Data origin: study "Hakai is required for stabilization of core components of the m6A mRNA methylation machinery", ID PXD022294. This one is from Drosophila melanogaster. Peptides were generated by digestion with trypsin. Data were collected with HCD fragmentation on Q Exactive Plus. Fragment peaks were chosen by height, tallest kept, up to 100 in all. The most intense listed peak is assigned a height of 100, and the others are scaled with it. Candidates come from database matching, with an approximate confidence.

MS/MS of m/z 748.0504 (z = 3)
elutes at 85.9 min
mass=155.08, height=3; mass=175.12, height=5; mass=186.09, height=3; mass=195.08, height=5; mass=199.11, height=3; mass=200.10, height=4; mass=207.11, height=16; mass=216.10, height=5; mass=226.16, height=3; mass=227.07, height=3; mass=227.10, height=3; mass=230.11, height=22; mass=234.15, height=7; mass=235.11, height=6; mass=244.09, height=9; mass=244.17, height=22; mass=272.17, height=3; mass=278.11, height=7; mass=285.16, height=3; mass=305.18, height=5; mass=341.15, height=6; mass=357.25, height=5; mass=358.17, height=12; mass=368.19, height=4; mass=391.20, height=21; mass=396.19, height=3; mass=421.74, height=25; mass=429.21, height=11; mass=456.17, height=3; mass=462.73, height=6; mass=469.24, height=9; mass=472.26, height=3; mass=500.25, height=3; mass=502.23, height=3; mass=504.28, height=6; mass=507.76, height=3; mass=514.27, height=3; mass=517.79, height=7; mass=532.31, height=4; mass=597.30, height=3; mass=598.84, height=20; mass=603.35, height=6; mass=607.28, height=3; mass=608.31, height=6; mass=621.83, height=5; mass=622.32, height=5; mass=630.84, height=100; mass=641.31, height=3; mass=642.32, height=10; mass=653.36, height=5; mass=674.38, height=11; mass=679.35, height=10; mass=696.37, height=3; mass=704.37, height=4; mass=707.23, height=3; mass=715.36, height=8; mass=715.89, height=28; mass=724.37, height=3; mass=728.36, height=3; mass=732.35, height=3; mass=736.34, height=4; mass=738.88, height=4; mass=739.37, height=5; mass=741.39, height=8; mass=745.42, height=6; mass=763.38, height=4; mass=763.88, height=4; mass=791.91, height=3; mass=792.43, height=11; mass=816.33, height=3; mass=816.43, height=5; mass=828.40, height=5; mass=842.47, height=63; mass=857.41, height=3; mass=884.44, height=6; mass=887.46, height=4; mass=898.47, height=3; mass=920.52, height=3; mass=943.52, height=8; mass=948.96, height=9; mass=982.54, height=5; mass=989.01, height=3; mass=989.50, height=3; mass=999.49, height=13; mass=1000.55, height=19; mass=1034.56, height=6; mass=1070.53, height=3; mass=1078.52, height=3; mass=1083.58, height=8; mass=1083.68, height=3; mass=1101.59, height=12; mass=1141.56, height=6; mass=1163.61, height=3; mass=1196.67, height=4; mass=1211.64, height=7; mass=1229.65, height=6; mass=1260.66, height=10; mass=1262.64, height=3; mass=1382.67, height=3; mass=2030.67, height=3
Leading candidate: TQQAGGVVGSGAGATGTPAAASQAVK (99%)
Formula: C92H156N30O35 | Intensity explained: 36% | Bond coverage: 15 of 25 | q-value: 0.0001 | Protein: HECT-type E3 ubiquitin transferase (HUWE1, X2JF73) | Location: 904-929 | Protein's organism: Drosophila melanogaster | Order taken from the database: T1-Q2, G5-V7, G9-A12, S22-K26
Peak annotations:
186.09,int AGG
200.10,int AGA
216.10,int SGA
230.11,b(2)
285.16,int AGGV
341.15,b(3)-17
358.17,b(3)
421.74,y(9)^2+
429.21,b(4)
472.26,y(10)^2+
532.31,y(5)
603.35,y(6)
642.32,b(7)
674.38,y(7)
724.37,b(8)-17
741.39,b(8)
745.42,y(8)
791.91,y(19)-18^2+
842.47,y(9)
898.47,y(22)-18^2+
943.52,y(10)
982.54,y(11)-18
1000.55,y(11)
1070.53,b(13)
1083.58,y(12)-18
1101.59,y(12)
1141.56,b(14)
1211.64,y(14)-18
1229.65,y(14)
1382.67,b(17)-18